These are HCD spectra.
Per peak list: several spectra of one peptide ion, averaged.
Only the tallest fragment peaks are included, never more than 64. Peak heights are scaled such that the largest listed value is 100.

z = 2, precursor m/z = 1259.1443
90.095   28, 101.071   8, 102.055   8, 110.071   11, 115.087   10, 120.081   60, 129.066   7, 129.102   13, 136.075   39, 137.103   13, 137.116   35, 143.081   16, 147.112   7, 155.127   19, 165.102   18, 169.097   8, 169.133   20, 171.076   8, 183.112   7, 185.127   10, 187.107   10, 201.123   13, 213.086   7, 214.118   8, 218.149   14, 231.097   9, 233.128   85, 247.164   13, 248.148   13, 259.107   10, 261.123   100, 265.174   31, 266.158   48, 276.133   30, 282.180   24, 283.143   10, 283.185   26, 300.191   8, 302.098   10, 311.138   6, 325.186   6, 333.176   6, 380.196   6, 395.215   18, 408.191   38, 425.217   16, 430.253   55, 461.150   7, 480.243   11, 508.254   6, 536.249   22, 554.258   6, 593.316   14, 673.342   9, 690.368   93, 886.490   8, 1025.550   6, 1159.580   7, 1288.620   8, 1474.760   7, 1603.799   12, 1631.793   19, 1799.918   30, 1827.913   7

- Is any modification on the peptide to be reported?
  Yes. On the peptide: a heavy SILAC label on R8 and a heavy SILAC label on K21.

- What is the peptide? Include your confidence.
  ISVVGMYR(+10.01)NEETLEPVPYFQK(+8.01), probability 99%

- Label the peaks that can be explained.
  - y1 +K(+8.01), 155.127
- y2 +Q, 283.185
- y3 +F, 430.253
- y4 +Y, 593.316
- y5 +P, 690.368
- y7 +PV, 886.490
- b2 +IS, 201.123
- b3 +V, 300.191
- b10, 1159.580
- b11 +E, 1288.620
- b14 +TLE, 1631.793
- b16 +PV, 1827.913
- y1-H2O, 137.116
- y2-H2O, 265.174
- y2-NH3, 266.158
- y5-NH3, 673.342
- b2-H2O, 183.112
- b3-H2O, 282.180
- a14, 1603.799
- a16, 1799.918
- internal PYF, 408.191
- internal PYFQ, 536.249
- imm Q, 101.071
- imm E, 102.055
- imm F, 120.081
- imm Y, 136.075